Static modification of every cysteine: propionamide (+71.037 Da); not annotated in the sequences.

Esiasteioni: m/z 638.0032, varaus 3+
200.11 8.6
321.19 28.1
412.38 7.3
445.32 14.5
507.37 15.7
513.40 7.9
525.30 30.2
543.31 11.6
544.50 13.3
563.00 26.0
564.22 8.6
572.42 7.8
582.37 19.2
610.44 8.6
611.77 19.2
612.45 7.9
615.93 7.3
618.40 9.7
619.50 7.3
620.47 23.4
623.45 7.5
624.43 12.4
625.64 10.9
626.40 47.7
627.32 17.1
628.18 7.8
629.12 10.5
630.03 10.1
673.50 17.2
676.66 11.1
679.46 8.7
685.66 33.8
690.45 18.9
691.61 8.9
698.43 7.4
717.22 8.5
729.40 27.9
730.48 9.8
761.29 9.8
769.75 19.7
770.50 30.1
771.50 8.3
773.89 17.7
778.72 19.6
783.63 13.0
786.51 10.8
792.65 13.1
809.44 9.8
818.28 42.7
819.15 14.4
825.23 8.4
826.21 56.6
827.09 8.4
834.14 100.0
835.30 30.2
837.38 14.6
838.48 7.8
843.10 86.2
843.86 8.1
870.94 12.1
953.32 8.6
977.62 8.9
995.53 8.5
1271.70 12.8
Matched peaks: 445.32 -> y4, 544.50 -> y5, 770.50 -> y7, 611.77 -> y11^2+, 685.66 -> y12^2+, 792.65 -> y14^2+, 843.10 -> y15^2+, 543.31 -> b5, 690.45 -> b6, 837.38 -> b7, 995.53 -> b9, 1271.70 -> b11, 834.14 -> b15^2+, 623.45 -> y6-18, 624.43 -> y6-17, 783.63 -> y14-18^2+, 412.38 -> b4-18, 525.30 -> b5-18, 673.50 -> b6-17, 563.00 -> b10-18^2+, 825.23 -> b15-18^2+, 200.11 -> a2, 691.61 -> b6 M+1, 771.50 -> y7 M+1, 838.48 -> b7 M+1
Suggested sequence: NITTIFFGTFEPVAQAR
Match confidence: confident
Mods: none
Precursor mass error: -0.7 ppm
Backbone bonds with an ion: 11 of 16
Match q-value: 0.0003
Neutral mass: 1910.988 Da
Stretches of unproven order: N1-I2, T4-I5, G8-T9, A14-Q15, A16-R17

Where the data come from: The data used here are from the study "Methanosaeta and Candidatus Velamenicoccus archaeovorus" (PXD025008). Conditions of this sample: run type: fraction series; organism: Methanosaeta and Candidatus Velamenicoccus archaeovorus (enrichment culture); material: cells; medium: methanogenic medium with limonene as carbon source; extract: 10 000 S pellet (10kS cells); fraction: gel slice 10. Protein digestion was performed with trypsin. Instrument: LTQ Orbitrap Velos (fragmentation by CID). Fragment masses are of low resolution, good to about 0.5 m/z.